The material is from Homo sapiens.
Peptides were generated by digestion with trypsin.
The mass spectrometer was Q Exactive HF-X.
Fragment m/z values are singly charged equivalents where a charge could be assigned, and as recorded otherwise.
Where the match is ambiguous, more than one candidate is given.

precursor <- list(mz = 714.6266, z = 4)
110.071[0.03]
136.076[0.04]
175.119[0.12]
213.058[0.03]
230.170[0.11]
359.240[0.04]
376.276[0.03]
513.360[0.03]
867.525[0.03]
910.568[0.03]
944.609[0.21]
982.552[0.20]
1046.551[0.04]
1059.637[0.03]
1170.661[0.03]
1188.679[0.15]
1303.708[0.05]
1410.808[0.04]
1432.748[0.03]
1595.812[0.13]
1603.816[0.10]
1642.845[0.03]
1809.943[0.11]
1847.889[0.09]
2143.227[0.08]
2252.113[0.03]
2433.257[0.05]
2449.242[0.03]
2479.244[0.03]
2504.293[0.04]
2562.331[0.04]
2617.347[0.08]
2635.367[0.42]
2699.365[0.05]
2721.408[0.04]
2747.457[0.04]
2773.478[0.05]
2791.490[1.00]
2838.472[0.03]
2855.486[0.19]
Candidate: (tmt)-LGLM(ox)RDDTIYEDEDVK(tmt)EAIR
Match confidence: 0.99
Chemical formula: C117[13C]8H205N29[15N]2O42S | Precursor error: -0.5 ppm | Explained intensity: 48% | Cleavages seen: 10 of 19 | Protein's organism: Homo sapiens | Residues whose order the peaks leave open: L1-L3, M4-D7, T8-I9, V15-E17, A18-I19
Peak assignments: 175.119 is y(1)+; 359.240 is y(3)+; 944.609 is y(6)+; 1059.637 is y(7)+; 1188.679 is y(8)+; 1303.708 is y(9)+; 1432.748 is y(10)+; 1595.812 is y(11)+; 1809.943 is y(13)+; 513.360 is b(3)+; 1046.551 is b(7)+; 1170.661 is y(8)-H2O+; 2449.242 is y(19)-CH4SO+; 867.525 is b(6)-CH4SO+; 982.552 is b(7)-CH4SO+; 1603.816 is b(12)-CH4SO+; 1847.889 is b(14)-CH4SO+; 2433.257 is b(17)-CH4SO+; 2479.244 is b(17)-H2O+; 2504.293 is b(18)-CH4SO+; 2855.486 is precursor+; 136.076 is imm(Y); 230.170 is tag ion